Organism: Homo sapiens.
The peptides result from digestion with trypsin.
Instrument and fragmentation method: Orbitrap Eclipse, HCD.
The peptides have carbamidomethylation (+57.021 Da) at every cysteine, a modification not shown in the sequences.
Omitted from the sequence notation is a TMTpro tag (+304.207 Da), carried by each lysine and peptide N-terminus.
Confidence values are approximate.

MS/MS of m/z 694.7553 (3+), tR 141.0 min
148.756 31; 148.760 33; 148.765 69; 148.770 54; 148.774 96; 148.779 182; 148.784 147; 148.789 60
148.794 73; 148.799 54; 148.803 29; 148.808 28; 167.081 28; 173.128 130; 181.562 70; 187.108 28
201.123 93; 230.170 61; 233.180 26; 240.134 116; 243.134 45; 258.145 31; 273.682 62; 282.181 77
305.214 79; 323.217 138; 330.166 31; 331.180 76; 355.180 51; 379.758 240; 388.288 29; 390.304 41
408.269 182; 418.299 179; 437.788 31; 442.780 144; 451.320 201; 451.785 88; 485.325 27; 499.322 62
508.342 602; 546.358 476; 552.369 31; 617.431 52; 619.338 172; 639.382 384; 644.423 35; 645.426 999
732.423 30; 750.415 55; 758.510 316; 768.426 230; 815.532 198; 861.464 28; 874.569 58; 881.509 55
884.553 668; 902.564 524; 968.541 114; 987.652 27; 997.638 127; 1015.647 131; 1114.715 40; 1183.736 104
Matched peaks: y1 +K at 451.320 | y2 +G at 508.342 | y3 +M at 639.382 | y4 +E at 768.426 | y5 +L at 881.509 | y6 +S at 968.541 | b1 +I at 418.299 | b2 +Q at 546.358 | b3 +V at 645.426 | b4 +L at 758.510 | b5 +G at 815.532 | b6 +S at 902.564 | b7 +L at 1015.647 | b8 +V at 1114.715 | y4-H2O at 750.415 | b6-H2O at 884.553 | b7-H2O at 997.638 | b9-H2O at 1183.736 | a1 at 390.304 | a3 at 617.431 | a6 at 874.569 | a7 at 987.652 | int(SL-CO) at 173.128 | int(VS) at 187.108 | int(SL) at 201.123 | int(LGS-H2O) at 240.134 | int(LE) at 243.134 | int(LGS) at 258.145 | int(SLE) at 330.166 | cleaved tag at 305.214
Candidate sequences:
1. IQVLGSLVSLEMGK (high, 99%)
Molecular formula: C81[13C]14H166N18[15N]4O26S
Theoretical neutral mass: 2081.2415 Da
Precursor mass error: +1.2 ppm
From protein: Alpha-aminoadipic semialdehyde dehydrogenase (ALDH7A1, P49419)